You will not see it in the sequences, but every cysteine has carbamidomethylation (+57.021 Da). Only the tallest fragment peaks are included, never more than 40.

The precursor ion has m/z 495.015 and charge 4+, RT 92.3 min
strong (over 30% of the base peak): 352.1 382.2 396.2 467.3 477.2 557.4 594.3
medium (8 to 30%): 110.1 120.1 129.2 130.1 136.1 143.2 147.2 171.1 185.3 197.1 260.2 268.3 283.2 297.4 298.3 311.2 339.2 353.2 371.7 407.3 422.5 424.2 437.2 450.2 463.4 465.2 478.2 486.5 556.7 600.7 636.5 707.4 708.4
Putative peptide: [+26.0157]-MGHIELASPTAHIWFLK (85%)
Calculated mass: 1976.0342 Da; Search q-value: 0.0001; Observed mass: 1976.031 Da; Stretches of unproven order: M1-H3, P9-A11, H12-W14
Marked peaks: {"110.1": "imm(H)", "120.1": "imm(F)", "129.2": "y1-H2O", "130.1": "a1 or y1-NH3", "147.2": "y1", "197.1": "b2-H2O", "260.2": "y2", "352.1": "b3", "407.3": "y3", "422.5": "y6²⁺", "465.2": "b4", "556.7": "y9²⁺", "594.3": "b5", "600.7": "y10²⁺", "707.4": "b6"}

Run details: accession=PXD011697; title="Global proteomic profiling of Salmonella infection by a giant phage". The peptides come from proteins digested with trypsin. MS used: Orbitrap Fusion Lumos. Low-resolution MS/MS; allow 0.5 m/z on fragment masses.